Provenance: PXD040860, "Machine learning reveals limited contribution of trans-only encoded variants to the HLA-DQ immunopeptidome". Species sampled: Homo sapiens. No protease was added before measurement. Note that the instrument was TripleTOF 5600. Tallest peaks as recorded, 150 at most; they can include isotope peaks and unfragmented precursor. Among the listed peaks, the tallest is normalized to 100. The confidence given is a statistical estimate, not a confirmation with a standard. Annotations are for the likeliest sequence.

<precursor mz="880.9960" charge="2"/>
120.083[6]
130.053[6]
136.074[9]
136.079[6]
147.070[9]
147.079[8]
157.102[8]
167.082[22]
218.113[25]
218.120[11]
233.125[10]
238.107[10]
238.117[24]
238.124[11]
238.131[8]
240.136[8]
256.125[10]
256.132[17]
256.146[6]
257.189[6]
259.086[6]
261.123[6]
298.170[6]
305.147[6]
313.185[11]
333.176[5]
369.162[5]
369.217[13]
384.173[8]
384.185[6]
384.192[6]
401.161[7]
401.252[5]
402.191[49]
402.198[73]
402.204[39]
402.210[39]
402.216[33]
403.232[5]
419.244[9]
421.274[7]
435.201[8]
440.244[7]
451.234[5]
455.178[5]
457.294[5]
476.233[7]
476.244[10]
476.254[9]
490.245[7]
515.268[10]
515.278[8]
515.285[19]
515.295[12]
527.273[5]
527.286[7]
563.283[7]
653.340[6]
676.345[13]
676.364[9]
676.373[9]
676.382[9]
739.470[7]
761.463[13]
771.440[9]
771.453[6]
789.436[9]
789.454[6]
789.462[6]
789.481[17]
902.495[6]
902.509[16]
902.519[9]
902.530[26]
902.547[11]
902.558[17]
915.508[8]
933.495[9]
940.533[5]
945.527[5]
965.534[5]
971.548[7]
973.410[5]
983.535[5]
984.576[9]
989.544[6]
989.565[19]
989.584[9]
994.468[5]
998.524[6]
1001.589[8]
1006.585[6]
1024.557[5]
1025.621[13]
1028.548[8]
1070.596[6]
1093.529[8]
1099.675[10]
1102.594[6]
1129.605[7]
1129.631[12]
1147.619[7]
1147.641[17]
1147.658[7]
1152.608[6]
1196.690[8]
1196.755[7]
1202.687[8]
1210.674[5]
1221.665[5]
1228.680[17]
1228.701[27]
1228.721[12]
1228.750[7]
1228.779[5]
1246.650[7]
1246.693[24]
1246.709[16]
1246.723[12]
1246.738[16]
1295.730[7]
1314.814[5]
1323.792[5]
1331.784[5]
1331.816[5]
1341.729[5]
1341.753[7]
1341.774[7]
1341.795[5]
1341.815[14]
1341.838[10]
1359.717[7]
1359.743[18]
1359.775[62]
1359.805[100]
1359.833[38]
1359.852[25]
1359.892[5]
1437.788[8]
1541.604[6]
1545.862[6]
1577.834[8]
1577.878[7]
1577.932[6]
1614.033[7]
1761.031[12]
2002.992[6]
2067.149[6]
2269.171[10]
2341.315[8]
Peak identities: 402.198 (y_4), 1359.775 (b_13), 1228.701 (b_12-18), 902.530 (b_8), 218.113 (y_2), 238.117 (internal PSA-18), 989.565 (b_9), 515.285 (y_5), 1147.641 (b_11), 256.132 (internal PSA), 1246.709 (b_12), 761.463 (a_7), 369.217 (internal LPSA), 1129.631 (b_11-18), 313.185 (internal PSK), 233.125 (a_2), 676.364 (b_6), 771.440 (b_7-18), 789.436 (b_7), 136.074 (imm Y), 476.254 (b_4), 1028.548 (b_10-18), 147.079 (y_1), 971.548 (b_9-18), 563.283 (b_5), 1341.774 (b_13-18), 384.185 (y_4-18), 130.053 (y_1-17), 305.147 (y_3), 261.123 (b_2), 1331.784 (a_13)
Top candidate: YPSKSIILSGTVLPSAQ (50%); YPSKSILLSGTVLPSAQ (50%)
Observed mass: 1759.977 Da